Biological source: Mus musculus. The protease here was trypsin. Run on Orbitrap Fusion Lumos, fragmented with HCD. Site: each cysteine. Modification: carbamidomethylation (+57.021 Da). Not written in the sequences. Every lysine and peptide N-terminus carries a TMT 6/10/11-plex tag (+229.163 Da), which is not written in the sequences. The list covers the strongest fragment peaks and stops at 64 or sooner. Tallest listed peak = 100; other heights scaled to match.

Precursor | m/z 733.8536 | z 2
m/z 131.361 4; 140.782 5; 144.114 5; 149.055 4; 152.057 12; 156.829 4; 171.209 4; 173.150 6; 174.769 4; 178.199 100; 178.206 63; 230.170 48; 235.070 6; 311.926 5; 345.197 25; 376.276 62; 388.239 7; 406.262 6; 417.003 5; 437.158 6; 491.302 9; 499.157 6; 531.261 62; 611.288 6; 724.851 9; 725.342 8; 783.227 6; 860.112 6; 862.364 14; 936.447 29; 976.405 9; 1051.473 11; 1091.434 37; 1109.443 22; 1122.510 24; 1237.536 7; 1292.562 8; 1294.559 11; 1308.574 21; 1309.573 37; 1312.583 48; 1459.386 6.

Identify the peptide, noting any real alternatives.
DADSDENDK
Assignment confidence: 99%

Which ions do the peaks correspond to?
230.170 cleaved tag, 345.197 b1, 376.276 y1, 388.239 a2, 491.302 y2, 531.261 b3, 724.851 precursor-H2O++, 725.342 precursor-NH3++, 862.364 b6, 936.447 y6, 976.405 b7, 1051.473 y7, 1091.434 b8, 1122.510 y8